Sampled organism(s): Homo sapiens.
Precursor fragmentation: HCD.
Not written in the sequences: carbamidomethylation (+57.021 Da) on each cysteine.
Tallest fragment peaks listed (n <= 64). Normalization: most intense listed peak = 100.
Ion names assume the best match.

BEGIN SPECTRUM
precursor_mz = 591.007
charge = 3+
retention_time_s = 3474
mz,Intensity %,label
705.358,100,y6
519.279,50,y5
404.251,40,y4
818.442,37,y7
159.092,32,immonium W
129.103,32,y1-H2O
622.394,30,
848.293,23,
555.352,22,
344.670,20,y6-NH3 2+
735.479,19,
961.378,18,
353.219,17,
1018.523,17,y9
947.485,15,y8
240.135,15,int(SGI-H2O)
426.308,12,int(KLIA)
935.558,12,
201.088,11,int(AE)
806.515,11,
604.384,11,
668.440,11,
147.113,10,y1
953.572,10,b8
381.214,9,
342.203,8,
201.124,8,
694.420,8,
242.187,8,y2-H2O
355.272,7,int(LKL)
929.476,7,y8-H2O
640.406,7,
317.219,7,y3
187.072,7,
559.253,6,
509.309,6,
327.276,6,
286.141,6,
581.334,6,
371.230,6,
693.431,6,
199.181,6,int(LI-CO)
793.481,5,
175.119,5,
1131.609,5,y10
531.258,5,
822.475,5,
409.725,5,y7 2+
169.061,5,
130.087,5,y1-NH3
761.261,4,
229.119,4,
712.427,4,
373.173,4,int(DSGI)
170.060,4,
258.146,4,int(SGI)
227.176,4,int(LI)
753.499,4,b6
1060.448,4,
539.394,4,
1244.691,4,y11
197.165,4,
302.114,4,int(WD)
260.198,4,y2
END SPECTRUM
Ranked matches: {"ERLKLIAELWDSGIK": 0.90}
Chemical formula: C81H135N21O23
Calculated mass: 1770.0040 Da
Explained intensity: 60%
Bond coverage: 11 of 14
Protein match: Histidine--tRNA ligase, mitochondrial (HARS2, P49590)
Measured neutral mass: 1769.999 Da
Stretches of unproven order: E1-K4